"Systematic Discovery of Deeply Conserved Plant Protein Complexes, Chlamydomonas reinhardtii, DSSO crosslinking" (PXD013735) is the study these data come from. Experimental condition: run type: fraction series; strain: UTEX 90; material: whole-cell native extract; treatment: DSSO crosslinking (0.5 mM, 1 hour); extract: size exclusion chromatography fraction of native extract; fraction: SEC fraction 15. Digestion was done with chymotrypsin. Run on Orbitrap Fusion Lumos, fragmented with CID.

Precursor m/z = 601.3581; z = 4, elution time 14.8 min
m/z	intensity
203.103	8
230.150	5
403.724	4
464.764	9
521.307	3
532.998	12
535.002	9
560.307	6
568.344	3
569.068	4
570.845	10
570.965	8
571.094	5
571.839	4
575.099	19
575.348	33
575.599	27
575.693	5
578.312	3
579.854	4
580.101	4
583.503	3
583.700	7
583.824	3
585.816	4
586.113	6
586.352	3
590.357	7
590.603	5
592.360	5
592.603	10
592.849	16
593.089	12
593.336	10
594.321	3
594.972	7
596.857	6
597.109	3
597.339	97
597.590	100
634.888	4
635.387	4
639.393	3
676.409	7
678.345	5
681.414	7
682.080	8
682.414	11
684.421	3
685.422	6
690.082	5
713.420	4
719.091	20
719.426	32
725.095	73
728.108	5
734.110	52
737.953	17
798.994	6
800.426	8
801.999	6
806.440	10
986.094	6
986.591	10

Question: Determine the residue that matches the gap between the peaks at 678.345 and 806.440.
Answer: Gap of 128.095 observed, consistent with residue mass 128.095 for lysine (K).

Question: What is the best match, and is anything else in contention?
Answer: {"TKEQANKKLVKTVKKEKAFPS": "high, 99%"}

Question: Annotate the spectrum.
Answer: 725.095 is y19 3+, 734.110 is b19 3+, 737.953 is y13 2+, 532.998 is b14 3+, 682.414 is y18 3+ iso1, 806.440 is y7, 570.845 is b10 2+, 464.764 is b8 2+, 535.002 is y14 3+, 800.426 is b7, 682.080 is y18 3+, 203.103 is y2, 681.414 is y12 2+, 676.409 is b12-H2O 2+, 596.857 is precursor-H2O 4+, 798.994 is b14 2+, 801.999 is y14 2+, 575.693 is b15 3+, 230.150 is b2, 678.345 is y6, 635.387 is b11 2+ iso1, 403.724 is y7 2+, 634.888 is b11 2+, 597.109 is precursor-H2O 4+ iso1, 639.393 is y17 3+, 521.307 is b9 2+

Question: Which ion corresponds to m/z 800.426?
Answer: m/z 800.426 represents b7, namely the first 7 residues (TKEQANK), charge 1+.

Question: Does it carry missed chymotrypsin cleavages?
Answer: 1, on the C-terminal side of L9.

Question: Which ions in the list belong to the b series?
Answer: b2, b7, b8, b9, b10, b11, b14, b15 and b19.

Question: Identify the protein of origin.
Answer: Uncharacterized protein (CHLRE_14g617900v5, A8HNX3), residues 103 to 123.